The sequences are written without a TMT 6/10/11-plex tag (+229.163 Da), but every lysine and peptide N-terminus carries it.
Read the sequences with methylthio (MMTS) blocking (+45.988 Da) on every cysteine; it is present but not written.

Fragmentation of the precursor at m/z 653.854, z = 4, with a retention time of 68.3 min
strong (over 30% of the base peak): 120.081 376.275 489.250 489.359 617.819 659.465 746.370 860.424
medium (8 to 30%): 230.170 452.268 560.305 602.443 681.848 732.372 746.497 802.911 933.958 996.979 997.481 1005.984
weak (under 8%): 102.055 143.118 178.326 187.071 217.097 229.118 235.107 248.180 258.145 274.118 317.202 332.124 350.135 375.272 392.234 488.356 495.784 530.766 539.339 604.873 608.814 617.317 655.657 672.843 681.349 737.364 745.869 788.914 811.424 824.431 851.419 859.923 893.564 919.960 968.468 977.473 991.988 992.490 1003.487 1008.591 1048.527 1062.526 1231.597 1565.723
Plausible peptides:
* SGDGKSEDAGELDFSGLLK (prob. 0.99)
Molecular formula: C105[13C]12H189N24[15N]3O39
Intensity explained: 90%
Bond coverage: 15 of 18
Protein's organism: Mus musculus
Observed mass: 2611.387 Da
Residues the ladder does not order: G2-D3, G4-K5, A9-G10
Fragment ions: 376.275 = y1+, 489.359 = y2+, 602.443 = y3+, 659.465 = y4+, 746.497 = y5+, 893.564 = y6+, 1008.591 = y7+, 317.202 = b1+, 489.250 = b3+, 452.268 = b5++, 495.784 = b6++, 560.305 = b7++, 617.819 = b8++, 681.848 = b10++, 746.370 = b11++, 802.911 = b12++, 860.424 = b13++, 933.958 = b14++, 977.473 = b15++, 1005.984 = b16++, 1062.526 = b17++, 608.814 = b8-H2O++, 672.843 = b10-H2O++, 737.364 = b11-H2O++, 851.419 = b13-H2O++, 968.468 = b15-H2O++, 996.979 = b16-H2O++, 997.481 = b16-NH3++, 187.071 = int DA, 217.097 = int FS-H2O, 229.118 = int LD, 235.107 = int FS, 258.145 = int SGL, 332.124 = int DFS-H2O, 350.135 = int DFS, 102.055 = E immonium, 120.081 = F immonium, 230.170 = intact tag

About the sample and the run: The sample analysed here came from Mus musculus. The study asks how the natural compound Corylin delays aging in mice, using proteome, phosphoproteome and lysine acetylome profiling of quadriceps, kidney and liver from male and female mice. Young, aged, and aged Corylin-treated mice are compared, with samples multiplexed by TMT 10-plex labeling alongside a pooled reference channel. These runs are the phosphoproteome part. The sample: strain: C57BL/6J; material: quadriceps muscle; extract: TiO2 phosphopeptide enrichment (acetyl-lysine flow-through); sex: female; mixed groups: young, aged, aged + Corylin, pooled reference. Proteins were cut into peptides with trypsin. Analysis was carried out on Orbitrap Fusion Lumos.